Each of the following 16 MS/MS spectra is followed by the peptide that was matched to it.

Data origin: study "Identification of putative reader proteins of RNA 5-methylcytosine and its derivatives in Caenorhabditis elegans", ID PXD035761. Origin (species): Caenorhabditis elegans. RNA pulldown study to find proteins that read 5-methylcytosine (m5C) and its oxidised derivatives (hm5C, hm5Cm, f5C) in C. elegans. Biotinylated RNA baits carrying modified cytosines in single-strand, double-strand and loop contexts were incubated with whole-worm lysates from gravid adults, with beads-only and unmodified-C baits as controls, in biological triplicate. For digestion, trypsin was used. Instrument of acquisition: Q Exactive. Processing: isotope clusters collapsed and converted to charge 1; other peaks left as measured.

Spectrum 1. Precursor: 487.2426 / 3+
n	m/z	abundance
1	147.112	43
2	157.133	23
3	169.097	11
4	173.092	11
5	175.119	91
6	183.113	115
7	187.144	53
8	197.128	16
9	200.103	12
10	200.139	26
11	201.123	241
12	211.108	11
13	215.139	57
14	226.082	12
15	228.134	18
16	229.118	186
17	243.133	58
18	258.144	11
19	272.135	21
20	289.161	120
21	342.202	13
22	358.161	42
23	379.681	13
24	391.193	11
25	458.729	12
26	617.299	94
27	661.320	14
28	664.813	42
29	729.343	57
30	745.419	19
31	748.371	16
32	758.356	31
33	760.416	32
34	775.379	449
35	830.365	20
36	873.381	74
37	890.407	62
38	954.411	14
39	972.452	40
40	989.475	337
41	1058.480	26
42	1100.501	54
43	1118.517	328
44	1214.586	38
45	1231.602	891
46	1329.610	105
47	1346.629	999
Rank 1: IDLEVDSNRENR
How sure: 0.99
Taxon: Caenorhabditis elegans
Peak assignments: 175.119 [y1], 201.123 [a2], 211.108 [b2-H2O], 215.139 [internal LE-CO], 229.118 [b2], 243.133 [internal LE], 272.135 [y2-NH3], 289.161 [y2], 342.202 [b3], 358.161 [internal DLE], 379.681 [y6-NH3²⁺], 664.813 [y11-H2O²⁺], 758.356 [y6-NH3], 775.379 [y6], 873.381 [y7-NH3], 890.407 [y7], 972.452 [y8-NH3], 989.475 [y8], 1100.501 [y9-H2O], 1118.517 [y9], 1214.586 [y10-NH3], 1231.602 [y10], 1329.610 [y11-NH3], 1346.629 [y11]

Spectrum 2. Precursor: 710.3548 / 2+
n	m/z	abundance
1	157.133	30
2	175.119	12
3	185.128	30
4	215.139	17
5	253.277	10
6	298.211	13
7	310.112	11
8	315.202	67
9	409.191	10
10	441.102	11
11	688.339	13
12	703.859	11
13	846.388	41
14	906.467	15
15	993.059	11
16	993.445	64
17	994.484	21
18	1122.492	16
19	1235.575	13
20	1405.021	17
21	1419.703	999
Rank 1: ALLEFGTDEEPAK
How sure: 0.90
Taxon: Caenorhabditis elegans
Peak assignments: 157.133 [a2], 185.128 [b2], 298.211 [b3], 315.202 [y3], 846.388 [y8], 993.445 [y9], 1122.492 [y10], 1235.575 [y11], 1419.703 [parent]

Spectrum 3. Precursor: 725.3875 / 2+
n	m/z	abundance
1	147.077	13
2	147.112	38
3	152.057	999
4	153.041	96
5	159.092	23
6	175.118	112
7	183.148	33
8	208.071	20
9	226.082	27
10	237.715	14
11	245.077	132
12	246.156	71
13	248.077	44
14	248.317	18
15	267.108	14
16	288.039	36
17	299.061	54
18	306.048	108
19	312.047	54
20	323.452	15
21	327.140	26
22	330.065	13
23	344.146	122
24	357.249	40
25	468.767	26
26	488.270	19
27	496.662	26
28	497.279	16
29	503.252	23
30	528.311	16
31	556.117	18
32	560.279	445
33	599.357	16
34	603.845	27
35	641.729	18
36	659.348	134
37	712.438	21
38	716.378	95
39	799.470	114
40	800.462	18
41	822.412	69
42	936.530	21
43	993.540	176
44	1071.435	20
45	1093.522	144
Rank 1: EDVIGHSLAGNPIK
How sure: 0.99
Taxon: Caenorhabditis elegans
Peak assignments: 147.112 [y1], 245.077 [b2], 344.146 [b3], 357.249 [y3], 468.767 [y9²⁺], 488.270 [y10-H2O²⁺], 497.279 [y10²⁺], 528.311 [y5], 599.357 [y6], 712.438 [y7], 716.378 [parent-H2O²⁺], 799.470 [y8], 936.530 [y9], 993.540 [y10], 1093.522 [b11]

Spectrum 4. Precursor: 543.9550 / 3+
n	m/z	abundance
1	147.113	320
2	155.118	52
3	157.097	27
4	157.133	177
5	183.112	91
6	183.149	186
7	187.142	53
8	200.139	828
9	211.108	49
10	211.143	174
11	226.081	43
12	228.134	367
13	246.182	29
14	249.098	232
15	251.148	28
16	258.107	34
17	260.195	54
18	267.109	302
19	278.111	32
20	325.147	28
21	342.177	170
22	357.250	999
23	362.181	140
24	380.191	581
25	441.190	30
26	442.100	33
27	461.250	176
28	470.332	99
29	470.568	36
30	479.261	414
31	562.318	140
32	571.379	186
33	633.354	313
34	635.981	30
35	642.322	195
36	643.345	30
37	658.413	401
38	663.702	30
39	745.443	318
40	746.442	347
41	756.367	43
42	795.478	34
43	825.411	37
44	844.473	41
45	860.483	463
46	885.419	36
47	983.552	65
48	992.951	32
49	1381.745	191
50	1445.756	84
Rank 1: EHIVYNESSTLPLK
How sure: 0.99
Taxon: Caenorhabditis elegans
Peak assignments: 147.113 [y1], 183.149 [internal LP-CO], 211.143 [internal LP], 249.098 [b2-H2O], 251.148 [internal HI], 260.195 [y2], 267.109 [b2], 278.111 [internal YN], 357.250 [y3], 362.181 [b3-H2O], 380.191 [b3], 461.250 [b4-H2O], 470.332 [y4], 479.261 [b4], 571.379 [y5], 642.322 [b5], 658.413 [y6], 745.443 [y7], 756.367 [b6]

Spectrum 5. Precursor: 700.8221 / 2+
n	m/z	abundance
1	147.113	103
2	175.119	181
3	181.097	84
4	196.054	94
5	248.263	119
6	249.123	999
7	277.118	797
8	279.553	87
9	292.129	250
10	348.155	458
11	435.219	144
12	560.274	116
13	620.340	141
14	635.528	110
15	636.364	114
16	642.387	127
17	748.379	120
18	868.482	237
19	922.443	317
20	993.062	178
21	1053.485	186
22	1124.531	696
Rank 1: FEAMSSEAISSNK
How sure: 0.99
Taxon: Caenorhabditis elegans
Peak assignments: 147.113 [y1], 249.123 [a2], 277.118 [b2], 348.155 [b3], 435.219 [y4], 748.379 [y7], 922.443 [y9], 1053.485 [y10], 1124.531 [y11]

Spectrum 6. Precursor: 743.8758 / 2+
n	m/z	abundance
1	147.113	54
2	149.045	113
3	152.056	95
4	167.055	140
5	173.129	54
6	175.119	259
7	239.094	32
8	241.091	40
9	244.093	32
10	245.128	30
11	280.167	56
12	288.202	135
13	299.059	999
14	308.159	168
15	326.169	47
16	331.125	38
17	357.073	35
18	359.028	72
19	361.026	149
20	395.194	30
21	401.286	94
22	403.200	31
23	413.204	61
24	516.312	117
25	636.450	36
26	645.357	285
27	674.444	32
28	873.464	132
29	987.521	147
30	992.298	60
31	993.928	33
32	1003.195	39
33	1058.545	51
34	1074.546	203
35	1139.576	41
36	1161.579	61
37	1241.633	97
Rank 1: (pyro)-QTLSSNEVEDILR
How sure: 0.99
Taxon: Caenorhabditis elegans
Peak assignments: 175.119 [y1], 244.093 [internal NE], 288.202 [y2], 308.159 [b3-H2O], 326.169 [b3], 331.125 [internal SNE], 395.194 [b4-H2O], 401.286 [y3], 413.204 [b4], 516.312 [y4], 645.357 [y5], 873.464 [y7], 987.521 [y8], 1074.546 [y9], 1161.579 [y10]

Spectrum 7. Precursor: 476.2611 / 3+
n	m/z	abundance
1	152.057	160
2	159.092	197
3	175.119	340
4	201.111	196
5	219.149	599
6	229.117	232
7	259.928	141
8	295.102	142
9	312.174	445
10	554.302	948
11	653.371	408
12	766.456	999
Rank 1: VFDAEVLVLEHR
How sure: 0.90
Taxon: Caenorhabditis elegans
Peak assignments: 175.119 [y1], 219.149 [a2], 229.117 [internal EV], 312.174 [y2], 554.302 [y4], 653.371 [y5], 766.456 [y6]

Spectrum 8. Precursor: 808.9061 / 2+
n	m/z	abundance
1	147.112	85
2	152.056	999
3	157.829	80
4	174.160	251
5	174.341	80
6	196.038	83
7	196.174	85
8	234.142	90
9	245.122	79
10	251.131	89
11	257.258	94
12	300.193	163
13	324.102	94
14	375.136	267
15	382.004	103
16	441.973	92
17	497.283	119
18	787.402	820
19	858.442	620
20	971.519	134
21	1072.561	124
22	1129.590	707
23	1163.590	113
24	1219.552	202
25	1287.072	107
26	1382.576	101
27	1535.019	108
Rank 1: MDQLGTIAPISNSNR
How sure: 0.90
Taxon: Caenorhabditis elegans
Peak assignments: 375.136 [b3], 787.402 [y7], 858.442 [y8], 971.519 [y9], 1072.561 [y10], 1129.590 [y11]

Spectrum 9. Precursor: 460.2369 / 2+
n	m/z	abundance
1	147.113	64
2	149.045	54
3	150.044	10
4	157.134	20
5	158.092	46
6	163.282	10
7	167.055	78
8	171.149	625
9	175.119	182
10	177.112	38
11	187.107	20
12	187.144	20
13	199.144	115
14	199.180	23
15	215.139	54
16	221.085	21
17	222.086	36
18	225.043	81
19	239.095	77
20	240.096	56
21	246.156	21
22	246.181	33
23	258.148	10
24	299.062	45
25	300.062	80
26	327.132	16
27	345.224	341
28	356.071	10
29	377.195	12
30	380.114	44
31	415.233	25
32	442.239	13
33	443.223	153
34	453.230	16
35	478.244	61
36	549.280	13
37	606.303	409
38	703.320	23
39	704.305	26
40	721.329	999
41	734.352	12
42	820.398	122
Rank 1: VVDGATMAR
How sure: 0.99
Taxon: Caenorhabditis elegans
Peak assignments: 158.092 [y1-NH3], 171.149 [a2], 175.119 [y1], 199.144 [b2], 246.156 [y2], 377.195 [y3], 478.244 [y4], 549.280 [y5], 606.303 [y6], 703.320 [y7-H2O], 704.305 [y7-NH3], 721.329 [y7], 820.398 [y8]

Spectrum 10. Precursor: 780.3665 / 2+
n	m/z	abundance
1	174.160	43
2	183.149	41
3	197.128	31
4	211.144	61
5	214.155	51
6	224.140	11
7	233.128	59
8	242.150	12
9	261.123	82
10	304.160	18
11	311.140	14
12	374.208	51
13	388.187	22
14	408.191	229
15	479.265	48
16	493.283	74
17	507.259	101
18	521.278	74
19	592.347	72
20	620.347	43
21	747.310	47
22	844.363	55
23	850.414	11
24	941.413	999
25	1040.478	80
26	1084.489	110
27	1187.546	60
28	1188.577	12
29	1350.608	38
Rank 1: ERSFVM(ox)NQTFER
How sure: 0.90
Taxon: Caenorhabditis elegans
Peak assignments: 304.160 [y2], 941.413 [y7], 1040.478 [y8], 1187.546 [y9]

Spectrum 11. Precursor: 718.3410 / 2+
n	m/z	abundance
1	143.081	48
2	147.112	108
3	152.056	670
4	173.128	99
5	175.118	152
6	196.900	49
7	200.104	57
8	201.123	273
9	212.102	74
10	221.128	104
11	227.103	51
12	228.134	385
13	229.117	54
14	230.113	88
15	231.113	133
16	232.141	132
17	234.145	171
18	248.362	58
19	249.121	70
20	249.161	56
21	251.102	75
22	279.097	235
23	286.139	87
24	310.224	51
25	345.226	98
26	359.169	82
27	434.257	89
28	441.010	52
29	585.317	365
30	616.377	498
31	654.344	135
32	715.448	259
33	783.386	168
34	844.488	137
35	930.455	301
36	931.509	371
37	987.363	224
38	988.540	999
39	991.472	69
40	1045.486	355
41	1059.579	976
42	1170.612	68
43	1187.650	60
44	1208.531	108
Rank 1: GGLYDFEGYTVSK
How sure: 0.99
Taxon: Caenorhabditis elegans
Peak assignments: 147.112 [y1], 228.134 [b3], 234.145 [y2], 434.257 [y4], 654.344 [y6], 783.386 [y7], 930.455 [y8], 1045.486 [y9]

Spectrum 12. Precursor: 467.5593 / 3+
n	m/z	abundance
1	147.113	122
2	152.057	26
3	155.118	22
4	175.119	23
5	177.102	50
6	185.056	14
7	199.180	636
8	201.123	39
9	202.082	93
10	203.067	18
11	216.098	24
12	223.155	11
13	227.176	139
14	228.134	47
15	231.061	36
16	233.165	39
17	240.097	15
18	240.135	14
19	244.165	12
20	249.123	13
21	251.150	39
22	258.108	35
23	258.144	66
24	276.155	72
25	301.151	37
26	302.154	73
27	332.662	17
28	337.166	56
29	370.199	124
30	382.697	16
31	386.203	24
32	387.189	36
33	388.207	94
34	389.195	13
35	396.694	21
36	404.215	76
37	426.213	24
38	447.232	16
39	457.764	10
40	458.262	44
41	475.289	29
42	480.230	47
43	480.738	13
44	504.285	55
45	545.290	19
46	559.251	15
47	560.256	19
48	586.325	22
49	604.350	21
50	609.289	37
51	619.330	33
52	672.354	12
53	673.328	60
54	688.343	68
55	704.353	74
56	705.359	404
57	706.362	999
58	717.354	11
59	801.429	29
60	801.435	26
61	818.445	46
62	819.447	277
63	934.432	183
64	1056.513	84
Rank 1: HLHFEQSVM(ox)EK
How sure: 0.90
Taxon: Caenorhabditis elegans
Peak assignments: 147.113 [y1], 223.155 [a2], 251.150 [b2], 258.144 [y2-H2O], 276.155 [y2], 332.662 [b5²⁺], 370.199 [b3-H2O], 388.207 [b3], 396.694 [b6²⁺], 458.262 [y4-CH4SO], 480.738 [b8-H2O²⁺], 545.290 [y5-CH4SO], 609.289 [y5]

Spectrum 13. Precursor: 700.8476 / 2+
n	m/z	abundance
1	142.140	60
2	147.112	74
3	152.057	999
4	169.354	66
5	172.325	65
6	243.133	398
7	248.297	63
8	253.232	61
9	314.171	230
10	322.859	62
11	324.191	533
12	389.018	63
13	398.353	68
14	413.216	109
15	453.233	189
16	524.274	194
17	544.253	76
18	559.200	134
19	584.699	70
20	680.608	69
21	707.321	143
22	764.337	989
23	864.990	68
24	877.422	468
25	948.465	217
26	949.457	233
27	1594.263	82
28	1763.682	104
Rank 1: (pyro)-QVLEALGYMHEK
How sure: 0.99
Taxon: Caenorhabditis elegans
Peak assignments: 147.112 [y1], 243.133 [internal LE], 314.171 [internal LEA], 324.191 [b3], 413.216 [y3], 453.233 [b4], 524.274 [b5], 544.253 [y4], 707.321 [y5], 764.337 [y6], 877.422 [y7], 948.465 [y8]

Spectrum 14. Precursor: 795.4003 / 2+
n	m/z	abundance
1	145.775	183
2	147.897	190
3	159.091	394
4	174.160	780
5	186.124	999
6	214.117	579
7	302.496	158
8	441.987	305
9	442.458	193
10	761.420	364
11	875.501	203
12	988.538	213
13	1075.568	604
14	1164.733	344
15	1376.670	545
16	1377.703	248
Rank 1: NVDWSNLDVATTVR
How sure: 0.90
Taxon: Caenorhabditis elegans
Peak assignments: 159.091 [imm W], 186.124 [a2], 214.117 [b2], 988.538 [y9], 1075.568 [y10], 1376.670 [y12]

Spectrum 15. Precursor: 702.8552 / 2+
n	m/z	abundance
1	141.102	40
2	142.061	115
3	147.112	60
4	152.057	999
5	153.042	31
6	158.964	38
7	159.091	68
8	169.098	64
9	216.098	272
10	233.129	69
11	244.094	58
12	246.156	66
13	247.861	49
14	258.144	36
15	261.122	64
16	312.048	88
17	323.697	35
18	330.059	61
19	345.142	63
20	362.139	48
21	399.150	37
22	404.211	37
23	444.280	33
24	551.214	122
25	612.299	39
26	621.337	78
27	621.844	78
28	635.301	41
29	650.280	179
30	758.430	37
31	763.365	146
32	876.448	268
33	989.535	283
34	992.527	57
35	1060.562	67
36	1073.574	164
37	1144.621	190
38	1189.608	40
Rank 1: TNEALLIVC(cam)DEK
How sure: 0.99
Taxon: Caenorhabditis elegans
Peak assignments: 147.112 [y1], 216.098 [b2], 258.144 [y2-H2O], 345.142 [b3], 399.150 [b4-NH3], 551.214 [y4], 650.280 [y5], 763.365 [y6], 876.448 [y7], 989.535 [y8], 1060.562 [y9], 1189.608 [y10]

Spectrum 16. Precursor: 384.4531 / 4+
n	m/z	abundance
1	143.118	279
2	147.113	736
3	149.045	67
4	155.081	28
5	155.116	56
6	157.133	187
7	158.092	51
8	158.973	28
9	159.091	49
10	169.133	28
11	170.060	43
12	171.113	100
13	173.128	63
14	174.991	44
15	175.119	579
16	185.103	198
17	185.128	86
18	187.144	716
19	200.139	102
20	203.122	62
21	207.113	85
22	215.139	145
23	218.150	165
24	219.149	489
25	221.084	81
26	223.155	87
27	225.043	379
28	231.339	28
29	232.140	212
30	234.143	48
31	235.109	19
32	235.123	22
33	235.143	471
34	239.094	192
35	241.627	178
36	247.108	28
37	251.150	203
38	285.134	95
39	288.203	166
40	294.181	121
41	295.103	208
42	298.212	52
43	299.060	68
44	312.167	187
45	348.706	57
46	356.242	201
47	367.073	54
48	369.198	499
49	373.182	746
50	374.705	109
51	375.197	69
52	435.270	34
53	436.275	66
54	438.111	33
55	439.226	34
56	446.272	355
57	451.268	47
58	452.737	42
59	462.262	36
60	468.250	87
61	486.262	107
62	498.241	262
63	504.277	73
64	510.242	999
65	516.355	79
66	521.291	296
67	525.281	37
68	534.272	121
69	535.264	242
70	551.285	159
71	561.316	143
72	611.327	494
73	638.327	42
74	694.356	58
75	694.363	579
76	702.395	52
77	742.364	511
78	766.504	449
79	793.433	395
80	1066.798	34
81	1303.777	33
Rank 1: RTDHIAVMLEHGR
How sure: 0.99
Peak assignments: 158.092 [y1-NH3], 175.119 [y1], 185.103 [y3²⁺], 232.140 [y2], 247.108 [b4-NH3²⁺], 312.167 [b5²⁺], 369.198 [y3], 373.182 [b3], 498.241 [y4], 504.277 [y9-H2O²⁺], 510.242 [b4], 611.327 [y5], 694.363 [b6], 742.364 [y6], 793.433 [b7]